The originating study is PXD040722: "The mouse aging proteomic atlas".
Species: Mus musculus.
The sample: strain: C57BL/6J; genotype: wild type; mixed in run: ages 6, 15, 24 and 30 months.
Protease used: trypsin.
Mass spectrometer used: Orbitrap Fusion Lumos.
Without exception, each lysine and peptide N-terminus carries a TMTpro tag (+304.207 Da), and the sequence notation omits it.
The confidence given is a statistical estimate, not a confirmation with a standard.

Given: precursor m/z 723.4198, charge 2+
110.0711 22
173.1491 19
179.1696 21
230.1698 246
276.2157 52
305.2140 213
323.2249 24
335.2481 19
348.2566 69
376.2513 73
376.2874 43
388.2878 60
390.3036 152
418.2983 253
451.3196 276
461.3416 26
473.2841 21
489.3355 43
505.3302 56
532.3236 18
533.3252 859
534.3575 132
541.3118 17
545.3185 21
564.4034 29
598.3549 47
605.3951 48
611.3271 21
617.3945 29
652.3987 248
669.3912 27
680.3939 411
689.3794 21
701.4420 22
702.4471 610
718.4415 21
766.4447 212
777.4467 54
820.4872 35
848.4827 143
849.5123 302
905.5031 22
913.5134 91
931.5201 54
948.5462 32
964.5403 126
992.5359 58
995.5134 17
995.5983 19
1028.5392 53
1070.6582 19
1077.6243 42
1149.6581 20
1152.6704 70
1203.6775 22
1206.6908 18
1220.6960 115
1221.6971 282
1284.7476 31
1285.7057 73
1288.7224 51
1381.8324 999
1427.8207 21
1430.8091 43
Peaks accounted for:
451.3196  y1 +K
598.3549  y2 +M(ox)
669.3912  y3 +A
766.4447  y4 +P
913.5134  y5 +F
1028.5392  y6 +D
418.2983  b1 +L
533.3252  b2 +D
680.3939  b3 +F
777.4467  b4 +P
848.4827  b5 +A
995.5134  b6 +M(ox)
534.3575  y2-CH4SO
605.3951  y3-CH4SO
702.4471  y4-CH4SO
849.5123  y5-CH4SO
964.5403  y6-CH4SO
931.5201  b6-CH4SO
390.3036  a1
505.3302  a2
652.3987  a3
820.4872  a5
305.2140  cleaved tag
Proposed sequence: LDFPAM(ox)K, 0.99
PTMs: oxidation on M6
Chemical formula: C54[13C]14H110N10[15N]4O17S
Calculated mass: 1444.8245 Da
Explained intensity: 61%
From protein: Lactoylglutathione lyase (Glo1, Q9CPU0)
Protein positions: 61-67
Neutral mass: 1444.825 Da
Residues the ladder does not order: none